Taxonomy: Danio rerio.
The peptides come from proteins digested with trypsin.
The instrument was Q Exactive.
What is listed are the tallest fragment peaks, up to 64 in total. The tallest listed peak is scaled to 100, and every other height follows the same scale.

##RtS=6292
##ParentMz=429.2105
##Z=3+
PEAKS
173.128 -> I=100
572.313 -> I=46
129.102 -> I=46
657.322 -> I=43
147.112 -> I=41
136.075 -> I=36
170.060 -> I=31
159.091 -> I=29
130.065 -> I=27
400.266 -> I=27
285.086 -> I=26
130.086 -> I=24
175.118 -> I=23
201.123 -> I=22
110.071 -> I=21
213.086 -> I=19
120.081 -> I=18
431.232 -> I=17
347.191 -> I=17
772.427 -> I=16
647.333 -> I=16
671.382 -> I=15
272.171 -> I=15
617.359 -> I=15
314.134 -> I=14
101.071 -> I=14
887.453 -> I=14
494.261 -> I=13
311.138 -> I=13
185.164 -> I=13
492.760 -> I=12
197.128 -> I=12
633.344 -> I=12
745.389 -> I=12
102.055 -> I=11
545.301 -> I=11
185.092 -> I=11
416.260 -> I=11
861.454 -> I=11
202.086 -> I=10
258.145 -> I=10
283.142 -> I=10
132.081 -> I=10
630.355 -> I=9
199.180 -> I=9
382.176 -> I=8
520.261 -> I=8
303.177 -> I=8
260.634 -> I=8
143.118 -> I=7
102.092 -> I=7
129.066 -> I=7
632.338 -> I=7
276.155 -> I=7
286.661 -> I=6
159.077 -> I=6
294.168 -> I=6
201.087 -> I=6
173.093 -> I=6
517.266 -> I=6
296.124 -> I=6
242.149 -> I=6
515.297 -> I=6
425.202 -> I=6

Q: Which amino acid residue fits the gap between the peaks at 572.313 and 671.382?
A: A gap of 99.069 fits valine (V), residue mass 99.068.

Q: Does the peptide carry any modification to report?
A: No.

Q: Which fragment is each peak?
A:
175.118,y1
272.171,y2
400.266,y3
515.297,y4
572.313,y5
286.661,y5^2
671.382,y6
772.427,y7
887.453,y8
492.760,y9^2
159.091,imm(W)

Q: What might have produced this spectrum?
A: WDPDTVGDKPR (prob. 0.99)
Looks chimeric with: HRPELIDYDK (3+), giving y1 147.112, b2 294.168, y3 425.202, b4 520.261, b5 633.344, b7 861.454